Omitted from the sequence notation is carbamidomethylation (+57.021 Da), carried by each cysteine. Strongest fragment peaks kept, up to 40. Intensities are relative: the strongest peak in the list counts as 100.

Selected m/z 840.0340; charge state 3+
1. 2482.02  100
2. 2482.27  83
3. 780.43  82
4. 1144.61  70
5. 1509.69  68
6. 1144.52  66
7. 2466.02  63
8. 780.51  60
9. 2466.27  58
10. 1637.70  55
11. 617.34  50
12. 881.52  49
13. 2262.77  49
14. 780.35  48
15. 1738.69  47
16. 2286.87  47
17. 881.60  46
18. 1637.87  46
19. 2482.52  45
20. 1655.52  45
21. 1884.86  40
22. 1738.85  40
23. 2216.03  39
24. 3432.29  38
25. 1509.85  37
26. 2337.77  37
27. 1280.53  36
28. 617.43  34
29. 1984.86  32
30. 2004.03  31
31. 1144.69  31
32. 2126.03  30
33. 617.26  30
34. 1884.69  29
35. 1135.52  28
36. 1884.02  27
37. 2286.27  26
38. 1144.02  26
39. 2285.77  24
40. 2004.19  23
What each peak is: 617.34 y6, 780.43 y7, 881.52 y8, 1280.53 b10, 1509.69 b13, 1637.70 b14, 1738.69 b15, 1884.02 b16-H2O, 1884.69 b16-NH3, 1984.86 b17-H2O, 2126.03 y19-H2O, 2216.03 b19, 2286.87 b20
Suggested sequence: DVCSNCHPFYTGAQTYTNVAGR
Confidence: very likely, 90%
Competing matches: -
Precursor mass error: +0.0 ppm
Backbone bonds with an ion: 7 of 21
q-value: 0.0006
Protein match: 50S ribosomal protein L31 (rpmE, A0AAE2EJ16)
Protein positions: 38-59
Peptide ends: one end was not made by the enzyme
Residues the ladder does not order: D1-Y10, T11-A13, T17-V19, G21-R22

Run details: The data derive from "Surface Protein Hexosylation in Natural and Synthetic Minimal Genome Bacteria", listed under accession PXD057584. Organisms in this study: Mycoplasmoides genitalium G37 and Mycoplasma mycoides subsp. capri str. GM12. Sample details: strain: JCVI-Syn3A; material: membrane-enriched cell fraction; genotype: synthetic minimal genome; medium: SP4 medium with 3 mg/mL maltose; time: stationary phase; extract: trypsin/Lys-C digest, C18 cleanup. Digestion was done with trypsin. What were the spectra measured on? LTQ Orbitrap Velos Pro. The fragment scans are low resolution (about ±0.5 m/z).